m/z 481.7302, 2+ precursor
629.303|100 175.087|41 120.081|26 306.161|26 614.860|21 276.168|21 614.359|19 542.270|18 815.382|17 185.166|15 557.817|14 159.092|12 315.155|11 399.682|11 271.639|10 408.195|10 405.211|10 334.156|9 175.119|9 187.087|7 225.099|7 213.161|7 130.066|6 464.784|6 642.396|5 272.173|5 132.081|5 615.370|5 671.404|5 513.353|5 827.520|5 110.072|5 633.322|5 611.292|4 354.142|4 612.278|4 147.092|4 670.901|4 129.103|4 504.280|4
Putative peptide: FWSHETR - confident
PTMs: none
Chemical formula: C44H59N13O12
Calculated monoisotopic mass: 961.4406 Da
Intensity explained: 62%
Bonds covered: 6 of 6
Organism: Homo sapiens
Observed mass: 961.446 Da
Order taken from the database: none
Ions assigned:
- y1, 175.119
- y2, 276.168
- y3, 405.211
- y4, 542.270
- y4(2+), 271.639
- y5, 629.303
- y5(2+), 315.155
- y6, 815.382
- y6(2+), 408.195
- b2, 334.156
- y5-18, 611.292
- y5-17, 612.278
- y6-17(2+), 399.682
- a2, 306.161
- int(SH), 225.099
- int(SHE), 354.142
- H immonium, 110.072
- F immonium, 120.081
- W immonium, 159.092

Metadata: This sample is of Homo sapiens origin. Fragmentation | HCD.